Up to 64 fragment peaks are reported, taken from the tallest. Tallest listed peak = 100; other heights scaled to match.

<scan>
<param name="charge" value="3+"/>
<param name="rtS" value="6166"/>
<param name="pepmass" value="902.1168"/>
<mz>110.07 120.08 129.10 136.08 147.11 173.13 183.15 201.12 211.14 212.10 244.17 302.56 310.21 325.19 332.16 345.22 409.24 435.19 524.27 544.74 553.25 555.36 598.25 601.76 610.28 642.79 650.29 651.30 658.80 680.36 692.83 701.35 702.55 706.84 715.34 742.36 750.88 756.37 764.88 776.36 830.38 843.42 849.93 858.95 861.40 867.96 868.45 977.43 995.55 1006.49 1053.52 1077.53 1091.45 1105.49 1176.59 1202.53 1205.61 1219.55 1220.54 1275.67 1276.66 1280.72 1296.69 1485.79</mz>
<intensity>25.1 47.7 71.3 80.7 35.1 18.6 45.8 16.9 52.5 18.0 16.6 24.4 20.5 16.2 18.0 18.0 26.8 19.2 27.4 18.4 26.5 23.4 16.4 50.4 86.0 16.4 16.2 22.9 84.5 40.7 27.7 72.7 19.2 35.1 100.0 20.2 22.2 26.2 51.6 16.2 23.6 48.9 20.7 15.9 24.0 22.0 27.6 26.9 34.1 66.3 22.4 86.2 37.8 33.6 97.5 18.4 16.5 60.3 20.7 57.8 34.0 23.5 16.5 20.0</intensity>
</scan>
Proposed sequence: KSDNRNDFQNPLVVAYYGVDYVK
Certainty: 99%
Chemical formula: C122H182N32O38
Theoretical neutral mass: 2703.3293 Da
Precursor mass error: -0.3 ppm
Intensity explained: 69%
Cleavages seen: 15 of 22
From protein: Xaa-Pro dipeptidase (GEV33_007111, A0A8J6HBC0)
Residues: 243-265
Protein's organism: Tenebrio molitor
Residues the ladder does not order: K1-N6, G18-V19, Y21-V22
Fragment annotation: imm. F (120.08); y1-H2O+ (129.10); imm. Y (136.08); y1+ (147.11); internal PL-CO (183.15); internal PL (211.14); internal NP (212.10); internal PLV (310.21); internal NPL (325.19); y3+ (409.24); internal YGVD (435.19); y4+ (524.27); b9-NH3++ (544.74); b9++ (553.25); b10-NH3++ (601.76); b10++ (610.28); b11-NH3++ (650.29); b11++ (658.80); y6+ (680.36); b12-NH3++ (706.84); b6+ (715.34); b13-NH3++ (756.37); b13++ (764.88); b7+ (830.38); y7+ (843.42); b15++ (849.93); b8+ (977.43); y8+ (1006.49); y9+ (1077.53); b9+ (1105.49); y10+ (1176.59); b10-NH3+ (1202.53); b10+ (1219.55); y11+ (1275.67); y13+ (1485.79)

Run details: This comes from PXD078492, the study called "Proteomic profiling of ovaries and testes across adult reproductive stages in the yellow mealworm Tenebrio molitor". Taxonomy: Tenebrio molitor. Conditions of this sample: material: ovary; time: 1 days post-eclosion. Cleavage enzyme: trypsin. Mass spectrometer Q Exactive HF, fragmentation HCD.